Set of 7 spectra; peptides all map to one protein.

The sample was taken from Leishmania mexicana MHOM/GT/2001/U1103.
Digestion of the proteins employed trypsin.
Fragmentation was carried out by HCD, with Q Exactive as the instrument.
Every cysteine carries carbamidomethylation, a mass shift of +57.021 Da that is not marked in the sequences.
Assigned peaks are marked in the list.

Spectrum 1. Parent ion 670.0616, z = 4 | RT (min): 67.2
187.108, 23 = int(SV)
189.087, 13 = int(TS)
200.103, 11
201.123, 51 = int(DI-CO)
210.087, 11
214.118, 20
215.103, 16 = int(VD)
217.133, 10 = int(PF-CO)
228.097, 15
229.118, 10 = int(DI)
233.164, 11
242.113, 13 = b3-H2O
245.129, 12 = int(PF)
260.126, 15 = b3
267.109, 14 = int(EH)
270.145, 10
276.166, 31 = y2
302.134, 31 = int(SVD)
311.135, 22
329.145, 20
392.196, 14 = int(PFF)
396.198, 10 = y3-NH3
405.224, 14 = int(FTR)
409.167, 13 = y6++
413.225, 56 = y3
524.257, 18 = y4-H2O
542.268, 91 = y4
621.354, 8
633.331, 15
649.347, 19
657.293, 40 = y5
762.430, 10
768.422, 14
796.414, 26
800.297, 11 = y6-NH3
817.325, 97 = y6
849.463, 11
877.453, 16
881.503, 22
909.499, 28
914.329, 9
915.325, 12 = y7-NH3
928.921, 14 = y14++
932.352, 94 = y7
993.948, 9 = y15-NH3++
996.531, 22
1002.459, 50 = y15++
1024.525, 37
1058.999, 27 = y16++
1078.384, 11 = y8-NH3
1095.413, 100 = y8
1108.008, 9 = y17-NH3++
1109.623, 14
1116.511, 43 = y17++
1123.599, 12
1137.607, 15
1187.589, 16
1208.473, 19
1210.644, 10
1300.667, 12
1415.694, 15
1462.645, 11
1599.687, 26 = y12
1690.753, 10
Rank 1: TGTSVDIFTRPFFIYDCDEHTR
Posterior probability: 99%
Other candidates: n/a

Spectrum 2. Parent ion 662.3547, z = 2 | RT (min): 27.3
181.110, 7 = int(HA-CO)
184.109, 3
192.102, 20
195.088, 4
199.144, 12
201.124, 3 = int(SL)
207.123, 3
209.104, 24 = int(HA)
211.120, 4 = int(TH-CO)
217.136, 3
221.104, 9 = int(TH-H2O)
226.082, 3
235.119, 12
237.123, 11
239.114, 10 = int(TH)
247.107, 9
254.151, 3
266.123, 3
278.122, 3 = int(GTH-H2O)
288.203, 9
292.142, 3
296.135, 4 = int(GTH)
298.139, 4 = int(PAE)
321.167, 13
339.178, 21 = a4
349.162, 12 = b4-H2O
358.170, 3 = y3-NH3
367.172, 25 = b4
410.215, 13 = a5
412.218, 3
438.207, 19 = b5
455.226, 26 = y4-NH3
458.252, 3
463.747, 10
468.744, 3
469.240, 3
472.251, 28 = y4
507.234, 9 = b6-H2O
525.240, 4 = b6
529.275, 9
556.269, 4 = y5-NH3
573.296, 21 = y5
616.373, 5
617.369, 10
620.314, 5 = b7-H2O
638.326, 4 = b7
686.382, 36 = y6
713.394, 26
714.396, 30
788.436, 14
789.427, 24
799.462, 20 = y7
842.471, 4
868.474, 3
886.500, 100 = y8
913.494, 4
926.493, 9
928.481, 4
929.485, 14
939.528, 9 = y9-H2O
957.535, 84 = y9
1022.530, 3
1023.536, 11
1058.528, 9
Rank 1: AGTHASLLTPAER
Posterior probability: 99%
Other candidates: n/a

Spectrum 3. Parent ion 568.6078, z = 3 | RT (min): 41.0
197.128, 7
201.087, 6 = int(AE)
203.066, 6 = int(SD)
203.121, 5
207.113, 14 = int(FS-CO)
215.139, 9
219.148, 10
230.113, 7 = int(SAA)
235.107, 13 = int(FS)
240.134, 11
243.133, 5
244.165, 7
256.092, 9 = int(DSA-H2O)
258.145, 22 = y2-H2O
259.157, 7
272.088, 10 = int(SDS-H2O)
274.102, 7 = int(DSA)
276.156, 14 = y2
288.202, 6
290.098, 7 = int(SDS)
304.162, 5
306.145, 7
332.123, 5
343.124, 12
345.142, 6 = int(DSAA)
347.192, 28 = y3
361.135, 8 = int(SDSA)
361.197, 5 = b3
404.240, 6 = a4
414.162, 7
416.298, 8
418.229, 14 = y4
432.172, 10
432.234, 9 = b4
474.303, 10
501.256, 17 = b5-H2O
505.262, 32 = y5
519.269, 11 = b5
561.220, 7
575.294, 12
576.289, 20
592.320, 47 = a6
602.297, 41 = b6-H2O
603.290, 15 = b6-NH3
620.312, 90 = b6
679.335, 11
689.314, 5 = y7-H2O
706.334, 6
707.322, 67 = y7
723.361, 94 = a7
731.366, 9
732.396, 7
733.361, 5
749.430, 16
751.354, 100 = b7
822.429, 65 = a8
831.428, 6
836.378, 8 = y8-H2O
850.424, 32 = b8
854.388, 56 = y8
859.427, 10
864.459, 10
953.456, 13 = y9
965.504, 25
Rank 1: RFGASTMVFSDSAAEK
Posterior probability: 99%
Other candidates: n/a

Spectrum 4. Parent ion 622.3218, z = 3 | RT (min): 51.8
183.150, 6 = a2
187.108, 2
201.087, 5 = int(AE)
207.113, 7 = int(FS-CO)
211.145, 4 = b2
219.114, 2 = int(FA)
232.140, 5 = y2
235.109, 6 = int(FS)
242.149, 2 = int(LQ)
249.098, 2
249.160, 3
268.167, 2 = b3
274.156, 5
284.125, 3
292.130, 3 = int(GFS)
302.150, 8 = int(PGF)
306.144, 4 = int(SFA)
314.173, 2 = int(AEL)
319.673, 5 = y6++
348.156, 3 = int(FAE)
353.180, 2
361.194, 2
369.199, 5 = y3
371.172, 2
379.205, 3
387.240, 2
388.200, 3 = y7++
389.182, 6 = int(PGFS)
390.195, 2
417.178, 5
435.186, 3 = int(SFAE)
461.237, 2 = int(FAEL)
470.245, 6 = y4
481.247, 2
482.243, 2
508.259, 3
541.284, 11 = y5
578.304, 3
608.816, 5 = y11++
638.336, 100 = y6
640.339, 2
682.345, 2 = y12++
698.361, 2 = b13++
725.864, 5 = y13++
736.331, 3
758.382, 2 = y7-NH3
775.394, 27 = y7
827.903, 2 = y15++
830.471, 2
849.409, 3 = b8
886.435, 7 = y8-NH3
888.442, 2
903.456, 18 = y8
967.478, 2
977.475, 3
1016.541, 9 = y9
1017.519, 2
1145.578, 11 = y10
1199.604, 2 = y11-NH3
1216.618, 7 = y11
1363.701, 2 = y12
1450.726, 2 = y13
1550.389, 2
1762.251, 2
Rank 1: LPGFSFAELQHPATHGR
Posterior probability: 99%
Other candidates: n/a

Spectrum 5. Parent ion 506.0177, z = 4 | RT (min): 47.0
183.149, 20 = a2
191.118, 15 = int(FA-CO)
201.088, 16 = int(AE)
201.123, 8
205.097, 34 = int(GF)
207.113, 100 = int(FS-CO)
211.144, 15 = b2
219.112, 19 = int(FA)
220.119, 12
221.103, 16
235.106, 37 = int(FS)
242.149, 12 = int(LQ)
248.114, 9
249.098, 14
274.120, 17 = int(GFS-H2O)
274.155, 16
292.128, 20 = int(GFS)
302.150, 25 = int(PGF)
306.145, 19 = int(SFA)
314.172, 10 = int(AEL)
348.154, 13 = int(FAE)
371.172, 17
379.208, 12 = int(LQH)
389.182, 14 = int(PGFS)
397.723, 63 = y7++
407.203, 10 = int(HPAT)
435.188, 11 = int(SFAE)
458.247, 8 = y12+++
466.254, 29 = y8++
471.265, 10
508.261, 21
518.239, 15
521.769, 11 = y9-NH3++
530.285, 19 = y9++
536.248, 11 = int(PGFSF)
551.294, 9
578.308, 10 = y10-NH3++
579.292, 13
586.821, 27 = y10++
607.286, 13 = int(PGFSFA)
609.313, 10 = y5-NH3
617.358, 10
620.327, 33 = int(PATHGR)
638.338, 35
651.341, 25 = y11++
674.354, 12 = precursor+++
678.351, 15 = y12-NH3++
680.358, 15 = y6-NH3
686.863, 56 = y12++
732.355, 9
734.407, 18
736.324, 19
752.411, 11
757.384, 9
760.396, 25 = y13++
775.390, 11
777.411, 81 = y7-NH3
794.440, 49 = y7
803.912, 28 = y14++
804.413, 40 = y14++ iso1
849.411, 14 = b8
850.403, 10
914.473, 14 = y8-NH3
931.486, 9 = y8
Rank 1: LPGFSFAELQHPATHGRR
Posterior probability: 99%
Other candidates: n/a

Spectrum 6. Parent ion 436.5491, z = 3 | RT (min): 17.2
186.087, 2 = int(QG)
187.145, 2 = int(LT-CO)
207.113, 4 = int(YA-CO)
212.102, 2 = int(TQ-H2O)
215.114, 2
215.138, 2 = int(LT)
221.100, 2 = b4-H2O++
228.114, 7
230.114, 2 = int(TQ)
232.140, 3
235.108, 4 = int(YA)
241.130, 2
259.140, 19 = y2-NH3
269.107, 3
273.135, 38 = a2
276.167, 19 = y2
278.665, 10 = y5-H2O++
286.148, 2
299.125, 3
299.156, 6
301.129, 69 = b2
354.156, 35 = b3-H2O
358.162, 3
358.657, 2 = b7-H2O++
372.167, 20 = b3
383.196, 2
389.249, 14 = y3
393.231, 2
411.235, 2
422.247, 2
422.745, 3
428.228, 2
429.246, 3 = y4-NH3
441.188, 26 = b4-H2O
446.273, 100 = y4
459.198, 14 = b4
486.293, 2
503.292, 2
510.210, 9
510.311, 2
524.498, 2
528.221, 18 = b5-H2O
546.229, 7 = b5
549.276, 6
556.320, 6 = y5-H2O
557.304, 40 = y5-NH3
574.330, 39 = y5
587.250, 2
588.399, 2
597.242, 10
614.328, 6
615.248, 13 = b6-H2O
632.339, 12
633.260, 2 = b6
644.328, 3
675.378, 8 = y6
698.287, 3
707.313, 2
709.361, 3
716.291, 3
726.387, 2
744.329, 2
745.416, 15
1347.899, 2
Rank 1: HYASSSTQGLTR
Posterior probability: 99%
Other candidates: n/a

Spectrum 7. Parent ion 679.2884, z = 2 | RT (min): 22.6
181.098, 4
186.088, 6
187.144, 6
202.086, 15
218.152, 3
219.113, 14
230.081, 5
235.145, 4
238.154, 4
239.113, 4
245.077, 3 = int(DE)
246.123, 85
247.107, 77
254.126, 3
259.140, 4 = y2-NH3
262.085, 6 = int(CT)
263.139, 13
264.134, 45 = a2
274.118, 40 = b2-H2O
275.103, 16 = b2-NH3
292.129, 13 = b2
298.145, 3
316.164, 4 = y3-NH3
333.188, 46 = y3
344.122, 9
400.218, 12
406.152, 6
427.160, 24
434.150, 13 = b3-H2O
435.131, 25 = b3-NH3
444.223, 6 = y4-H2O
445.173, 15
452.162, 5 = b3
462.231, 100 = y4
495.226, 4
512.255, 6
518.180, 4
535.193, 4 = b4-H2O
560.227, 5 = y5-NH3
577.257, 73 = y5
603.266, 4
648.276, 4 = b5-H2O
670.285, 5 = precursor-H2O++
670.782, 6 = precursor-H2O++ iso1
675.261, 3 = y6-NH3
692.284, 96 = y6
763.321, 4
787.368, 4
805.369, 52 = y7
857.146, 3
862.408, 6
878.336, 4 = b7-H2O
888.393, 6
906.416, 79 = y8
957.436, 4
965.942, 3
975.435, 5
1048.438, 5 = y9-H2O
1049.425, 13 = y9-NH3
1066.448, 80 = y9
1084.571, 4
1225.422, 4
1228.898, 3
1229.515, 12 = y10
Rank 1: QYCTIDDEGTR
Posterior probability: 99%
Other candidates: n/a

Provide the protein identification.
Rib72 protein-like protein (LMXM_36_6380, E9AU74).

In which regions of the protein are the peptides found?
LPGFSFAELQHPATHGR (15-31), LPGFSFAELQHPATHGRR (15-32), QYCTIDDEGTR (33-43), AGTHASLLTPAER (227-239), TGTSVDIFTRPFFIYDCDEHTR (331-352), RFGASTMVFSDSAAEK (398-413), HYASSSTQGLTR (551-562).

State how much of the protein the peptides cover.
They account for 92 of the protein's 741 residues (12%).